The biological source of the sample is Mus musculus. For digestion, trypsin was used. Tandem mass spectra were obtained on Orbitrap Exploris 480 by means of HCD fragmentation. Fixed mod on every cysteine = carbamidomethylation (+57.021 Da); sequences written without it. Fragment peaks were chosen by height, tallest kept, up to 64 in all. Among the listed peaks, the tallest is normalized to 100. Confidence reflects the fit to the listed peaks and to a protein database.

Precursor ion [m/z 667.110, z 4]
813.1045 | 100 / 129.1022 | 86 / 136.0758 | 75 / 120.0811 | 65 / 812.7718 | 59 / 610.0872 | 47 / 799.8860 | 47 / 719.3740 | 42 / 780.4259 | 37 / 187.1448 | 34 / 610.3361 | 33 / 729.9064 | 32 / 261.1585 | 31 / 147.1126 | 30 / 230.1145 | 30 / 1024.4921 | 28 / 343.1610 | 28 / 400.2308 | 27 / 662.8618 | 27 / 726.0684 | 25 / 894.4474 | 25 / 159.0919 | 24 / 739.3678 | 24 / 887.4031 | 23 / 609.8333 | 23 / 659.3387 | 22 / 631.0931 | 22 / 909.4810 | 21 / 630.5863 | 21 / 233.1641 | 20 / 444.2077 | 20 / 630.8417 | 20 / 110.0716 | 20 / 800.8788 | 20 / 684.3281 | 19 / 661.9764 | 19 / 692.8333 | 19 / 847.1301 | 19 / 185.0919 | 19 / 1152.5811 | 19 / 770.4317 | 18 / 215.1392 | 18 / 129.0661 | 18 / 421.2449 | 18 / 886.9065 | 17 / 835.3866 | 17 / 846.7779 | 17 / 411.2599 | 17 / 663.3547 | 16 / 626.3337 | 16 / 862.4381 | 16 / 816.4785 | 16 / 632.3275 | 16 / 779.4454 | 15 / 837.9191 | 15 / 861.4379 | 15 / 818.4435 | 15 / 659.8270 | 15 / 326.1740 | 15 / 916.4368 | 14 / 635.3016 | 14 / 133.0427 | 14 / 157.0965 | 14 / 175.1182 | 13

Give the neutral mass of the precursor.
2664.411 Da, where the mass equals 4 times (m/z − 1.00728).

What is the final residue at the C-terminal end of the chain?
Lysine, written K.

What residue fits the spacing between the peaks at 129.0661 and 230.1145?
The gap equals 101.0484 and corresponds to threonine (T), which has a residue mass of 101.0477.

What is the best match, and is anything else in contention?
  GATPYGGVKLEDLIVKDGLTDVYNK - near certain

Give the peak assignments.
129.0661: b2
129.1022: y1-H2O
136.0758: imm Y
147.1126: y1
230.1145: b3
261.1585: y2
609.8333: y22++++
610.0872: y22++++ iso1
610.3361: y22++++ iso2
626.3337: y11++
662.8618: p-NH3++++
726.0684: y20+++
739.3678: y6
780.4259: y21+++
812.7718: y22+++
813.1045: y22+++ iso1
861.4379: y15++
909.4810: y8
1024.4921: y9
1152.5811: y10